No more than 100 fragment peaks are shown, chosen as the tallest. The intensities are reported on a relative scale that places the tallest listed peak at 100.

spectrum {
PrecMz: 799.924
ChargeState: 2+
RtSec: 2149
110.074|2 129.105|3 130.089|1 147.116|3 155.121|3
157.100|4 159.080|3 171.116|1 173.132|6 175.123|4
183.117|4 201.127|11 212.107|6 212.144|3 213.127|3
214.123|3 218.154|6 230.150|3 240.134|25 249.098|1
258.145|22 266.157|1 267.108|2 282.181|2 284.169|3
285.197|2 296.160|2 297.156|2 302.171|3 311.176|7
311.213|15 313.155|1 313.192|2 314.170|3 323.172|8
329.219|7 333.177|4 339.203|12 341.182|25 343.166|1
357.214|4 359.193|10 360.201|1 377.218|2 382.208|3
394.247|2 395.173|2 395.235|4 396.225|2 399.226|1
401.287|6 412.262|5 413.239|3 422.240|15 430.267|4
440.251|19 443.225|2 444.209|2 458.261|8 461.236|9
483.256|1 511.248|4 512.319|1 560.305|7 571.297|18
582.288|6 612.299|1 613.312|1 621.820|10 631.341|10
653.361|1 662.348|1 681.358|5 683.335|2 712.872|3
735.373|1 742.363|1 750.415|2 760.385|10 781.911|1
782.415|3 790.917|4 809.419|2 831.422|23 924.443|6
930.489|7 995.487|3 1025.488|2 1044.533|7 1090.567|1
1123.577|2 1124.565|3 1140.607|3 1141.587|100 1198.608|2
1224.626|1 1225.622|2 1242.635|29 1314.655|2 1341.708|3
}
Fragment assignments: 333.177 (y3 +N(+0.98)AK), 461.236 (y4 +Q), 560.305 (y5 +V), 631.341 (y6 +A), 760.385 (y7 +E), 831.422 (y8 +A), 930.489 (y9 +V), 1044.533 (y10 +N), 1141.587 (y11 +P), 571.297 (y11 2+), 1242.635 (y12 +T), 621.820 (y12 2+), 1341.708 (y13 +V), 258.145 (b3 +VGT), 357.214 (b4 +V), 458.261 (b5 +T), 129.105 (y1-H2O), 443.225 (y4-H2O), 444.209 (y4-NH3), 1123.577 (y11-H2O), 1124.565 (y11-NH3), 1224.626 (y12-H2O), 613.312 (y12-NH3 2+), 662.348 (y13-H2O 2+), 712.872 (y14-H2O 2+), 240.134 (b3-H2O), 339.203 (b4-H2O), 440.251 (b5-H2O), 230.150 (a3), 329.219 (a4), 430.267 (a5), 790.917 (p-H2O 2+), 159.080 (internal-GT), 171.116 (internal-VA), 173.132 (internal-TV-CO), 183.117 (internal-TV-H2O), 201.127 (internal-TV), 212.107 (internal-PN), 214.123 (internal-NV), 302.171 (internal-TVT), 311.176 (internal-PNV), 313.155 (internal-TPN), 343.166 (internal-VQN(+0.98)), 359.193 (internal-GTVT), 382.208 (internal-PNVA), 399.226 (internal-TVTP), 511.248 (internal-PNVAE), 582.288 (internal-PNVAEA), 360.201 (internal-GTVT M+1), 1225.622 (y12-H2O M+1)
Shortlist:
1) VGTVTPNVAEAVQN(+0.98)AK (0.98)
Modified residues: deamidation on N14 | Formula: C68H115N19O25 | Bonds covered: 11 of 15 | From protein: Large ribosomal subunit protein uL1 (rplA, Q7N9A7) | Residues: 142-157 | Organism: Photorhabdus laumondii

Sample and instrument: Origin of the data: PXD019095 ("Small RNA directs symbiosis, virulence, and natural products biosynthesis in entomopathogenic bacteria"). Material from Photorhabdus laumondii was analysed. Proteolytic enzyme: trypsin. Acquisition instrument: Q Exactive.